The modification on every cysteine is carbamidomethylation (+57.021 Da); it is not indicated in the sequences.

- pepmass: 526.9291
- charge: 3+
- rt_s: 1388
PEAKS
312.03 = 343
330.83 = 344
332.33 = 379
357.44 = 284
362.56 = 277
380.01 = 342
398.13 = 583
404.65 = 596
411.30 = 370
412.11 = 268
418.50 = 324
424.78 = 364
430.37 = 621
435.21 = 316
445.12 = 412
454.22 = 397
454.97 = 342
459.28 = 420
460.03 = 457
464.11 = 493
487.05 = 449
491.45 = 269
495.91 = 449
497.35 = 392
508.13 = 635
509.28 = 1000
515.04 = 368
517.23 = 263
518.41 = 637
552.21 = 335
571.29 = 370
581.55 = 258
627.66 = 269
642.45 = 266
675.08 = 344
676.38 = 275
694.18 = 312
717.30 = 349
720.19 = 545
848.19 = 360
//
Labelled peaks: 430.37 y(8)++; 495.91 y(9)++ +M; 552.21 y(10)++ +L; 720.19 b(6)+; 848.19 b(7)+ +Q; 424.78 b(7)++; 460.03 b(8)++ +A; 357.44 y(7)-H2O++ or y(7)-NH3++
Candidate sequences:
* FQEALMQAQQTAGR (confidence 90%)
Modified residues: none; Formula: C66H107N21O22S; Precursor mass error: +2.2 ppm; Intensity explained: 21%; Cleavages seen: 5 of 13; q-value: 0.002

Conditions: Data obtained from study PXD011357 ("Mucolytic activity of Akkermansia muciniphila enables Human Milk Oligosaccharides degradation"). In terms of species, the sample is from Akkermansia muciniphila ATCC BAA-835. Recorded for this sample: strain: Muc T (ATCC BAA-835); material: cells; genotype: wild type; medium: basal medium with 0.5% purified mucin; time: 15 h. The digest was prepared with trypsin. The fragmentation method was CID, and the measurements were made on LTQ Orbitrap. Fragments were measured at unit resolution, so match them within 0.5 m/z.